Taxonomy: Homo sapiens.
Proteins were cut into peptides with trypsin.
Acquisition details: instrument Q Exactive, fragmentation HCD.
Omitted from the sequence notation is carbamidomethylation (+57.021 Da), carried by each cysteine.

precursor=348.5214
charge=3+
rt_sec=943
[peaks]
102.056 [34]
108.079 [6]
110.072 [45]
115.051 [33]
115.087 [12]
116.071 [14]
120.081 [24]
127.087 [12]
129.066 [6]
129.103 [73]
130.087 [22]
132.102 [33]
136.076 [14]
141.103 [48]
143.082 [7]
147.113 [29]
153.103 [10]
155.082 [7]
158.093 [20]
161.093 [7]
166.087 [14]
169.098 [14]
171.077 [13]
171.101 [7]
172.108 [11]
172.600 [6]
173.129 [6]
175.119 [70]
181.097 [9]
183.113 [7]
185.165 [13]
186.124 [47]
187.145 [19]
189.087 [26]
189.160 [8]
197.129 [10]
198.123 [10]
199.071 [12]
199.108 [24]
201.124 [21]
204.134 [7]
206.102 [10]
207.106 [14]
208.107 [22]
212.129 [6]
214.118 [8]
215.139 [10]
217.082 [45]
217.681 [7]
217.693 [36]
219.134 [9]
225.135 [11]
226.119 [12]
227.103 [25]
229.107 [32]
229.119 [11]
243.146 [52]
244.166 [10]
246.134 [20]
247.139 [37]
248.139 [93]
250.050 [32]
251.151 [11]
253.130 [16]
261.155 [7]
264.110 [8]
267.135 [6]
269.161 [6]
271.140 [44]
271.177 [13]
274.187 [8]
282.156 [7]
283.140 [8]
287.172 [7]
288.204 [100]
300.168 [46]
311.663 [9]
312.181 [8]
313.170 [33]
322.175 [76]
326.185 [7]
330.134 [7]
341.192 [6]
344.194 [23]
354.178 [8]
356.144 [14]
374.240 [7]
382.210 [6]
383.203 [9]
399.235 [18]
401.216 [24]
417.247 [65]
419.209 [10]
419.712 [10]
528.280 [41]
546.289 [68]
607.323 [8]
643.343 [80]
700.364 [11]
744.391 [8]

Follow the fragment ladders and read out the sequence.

Neutral mass 1042.542 Da (precursor m/z 348.5214, 3+).

y ions read from the C-terminal end; the starting point is water plus a proton (19.018):
y1 175.119: +156.101 = R
y2 288.204: +113.085 = L/I
y3 417.247: +129.043 = E
y4 546.289: +129.042 = E
y5 643.343: +97.054 = P
y6 744.391: +101.048 = T
Delta (MH+ - last y): 299.16 = a gap that could be L/I + W

Starting from a proton (1.007), the b series reads from the N-terminus:
b2 300.168: +299.161 = a gap that could be L/I + W
b3 401.216: +101.048 = T

Sequence with mass gaps: [gap 299.161]TPEELR. L stands for leucine or isoleucine, which have the same mass.

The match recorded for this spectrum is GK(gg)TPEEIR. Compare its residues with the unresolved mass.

GK(gg) accounts for the 299.161 gap (calc. 299.159).
Total: 1042.541 Da calculated, 1042.542 Da from the precursor.

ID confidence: confident
Ions assigned: immonium E at 102.056 | y1-NH3 at 158.093 | y1 at 175.119 | y2-NH3 at 271.177 | b2-H2O at 282.156 | b2-NH3 at 283.140 | y2 at 288.204 | b2 at 300.168 | y5-H2O++ at 313.170 | y5++ at 322.175 | PEE internal at 356.144 | b3-H2O at 383.203 | y3-H2O at 399.235 | b3 at 401.216 | y3 at 417.247 | y4-H2O at 528.280 | y4 at 546.289 | y5 at 643.343 | y6 at 744.391